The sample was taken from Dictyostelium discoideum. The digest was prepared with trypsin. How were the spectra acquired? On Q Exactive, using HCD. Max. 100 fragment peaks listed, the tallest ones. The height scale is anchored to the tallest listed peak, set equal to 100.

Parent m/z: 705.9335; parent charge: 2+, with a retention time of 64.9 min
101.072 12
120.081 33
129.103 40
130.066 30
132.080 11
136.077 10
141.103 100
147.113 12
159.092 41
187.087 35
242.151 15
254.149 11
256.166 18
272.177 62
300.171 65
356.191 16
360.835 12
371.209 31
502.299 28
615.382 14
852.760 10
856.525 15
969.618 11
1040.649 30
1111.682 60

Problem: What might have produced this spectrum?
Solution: LWAALIQLNQLK (confidence 99%)

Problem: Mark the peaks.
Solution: 101.072 (Q immonium), 129.103 (y1-18), 147.113 (y1), 159.092 (W immonium), 242.151 (int. IQ), 256.166 (int. AAL), 272.177 (a2), 300.171 (b2), 356.191 (int. QLN), 371.209 (b3), 502.299 (y4), 615.382 (y5), 856.525 (y7), 969.618 (y8), 1040.649 (y9), 1111.682 (y10)

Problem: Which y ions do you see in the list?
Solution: y1, y4, y5, y7, y8, y9 and y10.

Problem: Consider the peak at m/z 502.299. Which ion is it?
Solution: Identity of m/z 502.299: y4 - the last 4 residues (NQLK), charge 1+.